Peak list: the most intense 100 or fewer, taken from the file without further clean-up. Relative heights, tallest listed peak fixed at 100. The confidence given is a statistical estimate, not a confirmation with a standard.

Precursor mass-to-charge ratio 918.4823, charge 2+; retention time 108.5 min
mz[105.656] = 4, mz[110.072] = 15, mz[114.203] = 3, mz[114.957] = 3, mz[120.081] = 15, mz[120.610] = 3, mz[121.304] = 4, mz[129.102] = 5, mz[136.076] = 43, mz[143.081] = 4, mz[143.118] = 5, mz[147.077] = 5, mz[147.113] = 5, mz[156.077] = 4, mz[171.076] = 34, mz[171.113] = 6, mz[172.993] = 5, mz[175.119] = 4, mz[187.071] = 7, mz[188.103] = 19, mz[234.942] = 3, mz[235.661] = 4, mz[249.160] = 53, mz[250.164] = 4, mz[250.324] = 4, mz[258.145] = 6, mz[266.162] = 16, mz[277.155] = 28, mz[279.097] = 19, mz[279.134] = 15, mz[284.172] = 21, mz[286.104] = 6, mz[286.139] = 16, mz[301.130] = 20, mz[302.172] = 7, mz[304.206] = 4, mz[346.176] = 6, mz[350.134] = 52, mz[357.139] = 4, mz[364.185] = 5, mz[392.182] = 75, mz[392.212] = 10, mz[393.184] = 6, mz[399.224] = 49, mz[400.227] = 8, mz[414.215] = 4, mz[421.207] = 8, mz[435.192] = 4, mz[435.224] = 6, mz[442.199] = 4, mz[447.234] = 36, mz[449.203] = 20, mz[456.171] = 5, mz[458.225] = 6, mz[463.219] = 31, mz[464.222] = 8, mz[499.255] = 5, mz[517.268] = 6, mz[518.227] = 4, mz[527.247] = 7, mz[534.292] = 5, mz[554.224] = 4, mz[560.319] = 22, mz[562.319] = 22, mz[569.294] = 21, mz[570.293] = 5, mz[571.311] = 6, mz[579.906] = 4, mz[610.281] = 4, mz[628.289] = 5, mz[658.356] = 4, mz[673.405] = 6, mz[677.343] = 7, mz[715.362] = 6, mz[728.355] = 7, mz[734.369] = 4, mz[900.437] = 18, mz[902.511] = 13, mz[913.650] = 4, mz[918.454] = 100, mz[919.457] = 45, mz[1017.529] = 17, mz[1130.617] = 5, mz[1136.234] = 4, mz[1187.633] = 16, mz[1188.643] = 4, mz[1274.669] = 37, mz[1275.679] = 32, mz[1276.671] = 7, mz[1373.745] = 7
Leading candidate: IYDAVSGIDTQIIYHK [0.99]
Modifications: none; Chemical formula: C84H130N20O26; Calculated monoisotopic mass: 1834.9465 Da; Precursor mass error: +1.9 ppm; Explained intensity: 55%; Bond coverage: 13 of 15; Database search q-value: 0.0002; Neutral mass: 1834.950 Da
What each peak is:
* 110.072 = imm H
* 129.102 = y1-18
* 136.076 = imm Y
* 143.118 = internal-AV-28
* 147.113 = y1
* 171.113 = internal-AV
* 187.071 = internal-DA
* 249.160 = a2
* 250.164 = a2 13C
* 258.145 = internal-AVS
* 266.162 = y2-18
* 277.155 = b2
* 279.097 = internal-YD
* 284.172 = y2
* 286.139 = internal-DAV
* 301.130 = internal-YH
* 350.134 = internal-YDA
* 364.185 = a3
* 392.182 = b3
* 393.184 = b3 13C
* 414.215 = internal-IYH
* 435.224 = a4
* 447.234 = y3
* 449.203 = internal-YDAV
* 458.225 = internal-IDTQ
* 463.219 = b4
* 464.222 = b4 13C
* 560.319 = y4
* 673.405 = y5
* 902.511 = y7
* 1017.529 = y8
* 1130.617 = y9
* 1187.633 = y10
* 1188.643 = y10 13C
* 1274.669 = y11
* 1275.679 = y11 13C
* 1373.745 = y12

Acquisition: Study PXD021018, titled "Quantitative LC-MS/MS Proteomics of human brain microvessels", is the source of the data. The sample material stems from Homo sapiens. Sample conditions: material: brain microvessels; extract: tryptic peptides (FASP). Proteolysis was carried out with trypsin. MS instrument: Q Exactive HF | fragmentation: HCD.